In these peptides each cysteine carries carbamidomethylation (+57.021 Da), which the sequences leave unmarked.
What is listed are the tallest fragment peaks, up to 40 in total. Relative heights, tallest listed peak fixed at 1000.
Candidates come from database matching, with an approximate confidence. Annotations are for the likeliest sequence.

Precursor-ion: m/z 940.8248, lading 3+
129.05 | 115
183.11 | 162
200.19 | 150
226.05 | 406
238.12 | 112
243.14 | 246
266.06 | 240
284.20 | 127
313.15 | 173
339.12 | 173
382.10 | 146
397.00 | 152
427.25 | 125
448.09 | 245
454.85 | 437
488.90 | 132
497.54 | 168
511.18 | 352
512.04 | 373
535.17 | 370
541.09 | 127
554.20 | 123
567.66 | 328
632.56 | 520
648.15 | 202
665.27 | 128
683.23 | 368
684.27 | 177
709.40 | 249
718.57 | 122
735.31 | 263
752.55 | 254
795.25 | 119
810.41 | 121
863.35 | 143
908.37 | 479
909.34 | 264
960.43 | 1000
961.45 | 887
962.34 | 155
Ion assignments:
* 183.11 = b_2-H2O+
* 448.09 = y_3+
* 454.85 = b_8++
* 511.18 = b_9++
* 535.17 = y_4+
* 567.66 = b_10++
* 632.56 = b_11++
* 648.15 = y_5+
* 665.27 = b_6-H2O+
* 683.23 = b_6+
* 684.27 = b_6+ isotope
* 709.40 = b_13-H2O++
* 718.57 = b_13++
* 735.31 = y_6+
* 810.41 = b_15++
* 863.35 = y_7+
* 908.37 = b_8+
* 909.34 = b_8+ isotope
* 960.43 = y_8+
Call: LSTHEDPQLLEATLAQLPQSLSCLR
Confidence in the match: 99%
PTMs: only the fixed ones
Elemental formula: C121H202N34O41S
Calculated monoisotopic mass: 2819.4487 Da
Cleavages seen: 13 of 24
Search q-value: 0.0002
Precursor neutral mass: 2819.453 Da
Residues the ladder does not order: L1-D6, P7-Q8, A12-T13, L14-A15, Q16-L17, C23-R25

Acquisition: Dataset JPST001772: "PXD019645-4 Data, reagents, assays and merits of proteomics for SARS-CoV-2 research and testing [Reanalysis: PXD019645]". Cleavage enzyme: trypsin. Recorded on Orbitrap Fusion Lumos. MS2 resolution: low (0.5 m/z tolerance).